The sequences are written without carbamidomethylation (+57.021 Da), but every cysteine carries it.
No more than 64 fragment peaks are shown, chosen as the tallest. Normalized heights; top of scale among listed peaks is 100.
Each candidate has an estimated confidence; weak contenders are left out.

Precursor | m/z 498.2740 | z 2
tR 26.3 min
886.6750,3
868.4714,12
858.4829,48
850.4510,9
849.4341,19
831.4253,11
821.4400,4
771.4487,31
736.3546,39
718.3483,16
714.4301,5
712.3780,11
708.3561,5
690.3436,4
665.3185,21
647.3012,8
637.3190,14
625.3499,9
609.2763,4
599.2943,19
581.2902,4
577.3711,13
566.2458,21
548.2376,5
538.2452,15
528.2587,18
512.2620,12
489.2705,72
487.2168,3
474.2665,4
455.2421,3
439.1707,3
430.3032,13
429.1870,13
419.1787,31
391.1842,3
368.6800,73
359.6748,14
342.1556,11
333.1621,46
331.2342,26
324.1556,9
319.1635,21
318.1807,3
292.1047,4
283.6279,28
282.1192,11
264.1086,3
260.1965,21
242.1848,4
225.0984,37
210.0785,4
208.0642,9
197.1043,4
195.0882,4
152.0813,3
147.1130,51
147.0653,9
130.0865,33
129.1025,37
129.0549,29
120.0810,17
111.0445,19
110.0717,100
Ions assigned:
y1	147.11
y2	260.20
y3	331.23
y4	430.30
y5	577.37
y6	714.43
y7	771.45
y8	858.48
b2	225.10
b3	282.12
b4	419.18
b5	566.25
b5(2+)	283.63
b6	665.32
b6(2+)	333.16
b7	736.35
b7(2+)	368.68
b8	849.43
y1-18	129.10
y1-17	130.09
y2-18	242.18
b3-18	264.11
b5-18	548.24
b6-18	647.30
b6-18(2+)	324.16
b7-18	718.35
b7-18(2+)	359.67
b8-18	831.43
a2	197.10
a4	391.18
a6	637.32
a7	708.36
a8	821.44
precursor-18(2+)	489.27
internal GH	195.09
internal FVA	318.18
internal GHF	342.16
internal SGHF	429.19
internal HFVA	455.24
immonium H	110.07
immonium F	120.08
Peptide call: HSGHFVALK - very strong, 99%
Modified residues: none
Calculated monoisotopic mass: 994.5348 Da
From protein: Cyclin-dependent kinase 4 (CDK4, P11802)
Residues: 27-35
Protein's organism: Homo sapiens

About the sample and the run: Sample organism: Homo sapiens. These are HCD spectra.